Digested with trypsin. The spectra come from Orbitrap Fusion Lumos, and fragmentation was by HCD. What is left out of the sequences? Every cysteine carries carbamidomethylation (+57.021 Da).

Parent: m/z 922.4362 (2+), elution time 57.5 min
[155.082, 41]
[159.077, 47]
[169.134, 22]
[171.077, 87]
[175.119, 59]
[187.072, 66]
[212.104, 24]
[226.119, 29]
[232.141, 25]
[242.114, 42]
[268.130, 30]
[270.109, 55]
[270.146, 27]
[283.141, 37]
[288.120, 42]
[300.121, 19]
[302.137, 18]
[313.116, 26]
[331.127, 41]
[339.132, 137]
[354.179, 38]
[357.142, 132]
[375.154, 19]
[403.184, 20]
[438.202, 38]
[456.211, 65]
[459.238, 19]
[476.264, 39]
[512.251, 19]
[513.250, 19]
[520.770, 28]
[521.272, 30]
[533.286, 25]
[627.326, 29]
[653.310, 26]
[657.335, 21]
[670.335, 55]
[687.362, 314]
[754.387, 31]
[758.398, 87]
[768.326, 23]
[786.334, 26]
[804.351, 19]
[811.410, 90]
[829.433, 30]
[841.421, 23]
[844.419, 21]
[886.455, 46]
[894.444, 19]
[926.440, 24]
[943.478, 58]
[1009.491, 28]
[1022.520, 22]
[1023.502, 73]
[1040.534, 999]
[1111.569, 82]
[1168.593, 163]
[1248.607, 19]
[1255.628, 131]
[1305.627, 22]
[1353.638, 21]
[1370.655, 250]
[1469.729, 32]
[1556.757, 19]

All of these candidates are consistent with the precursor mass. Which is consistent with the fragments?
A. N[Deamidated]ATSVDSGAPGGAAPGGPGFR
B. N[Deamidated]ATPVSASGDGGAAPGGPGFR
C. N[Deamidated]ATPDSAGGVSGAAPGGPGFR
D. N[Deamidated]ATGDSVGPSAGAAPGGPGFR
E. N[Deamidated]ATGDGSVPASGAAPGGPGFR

Which one? A, N[Deamidated]ATSVDSGAPGGAAPGGPGFR. Matched b and y ions by option: 20 for A, 11 for B, 10 for C, 10 for D and 10 for E.

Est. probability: 0.98
Ions assigned:
y1: 175.12
y4: 476.26
y5: 533.29
y7: 687.36
y8: 758.40
y9: 829.43
y10: 886.46
y11: 943.48
y12: 1040.53
y12 2+: 520.77
y13: 1111.57
y14: 1168.59
y15: 1255.63
y16: 1370.66
y17: 1469.73
y18: 1556.76
b2: 187.07
b3: 288.12
b4: 375.15
b9: 804.35
y4-NH3: 459.24
y7-NH3: 670.34
y11-NH3: 926.44
y12-NH3: 1023.50
y12-NH3 2+: 512.25
y16-NH3: 1353.64
b3-H2O: 270.11
b4-H2O: 357.14
b5-H2O: 456.21
b9-H2O: 786.33
a2: 159.08
int(PG): 155.08
int(PGG): 212.10
int(GAP): 226.12
int(GAPG): 283.14
int(SVD): 302.14
int(DSGA): 331.13
int(PGGAA): 354.18
int(TSVD): 403.18
int(PGGPGF): 513.25
y12 2+ isotope: 521.27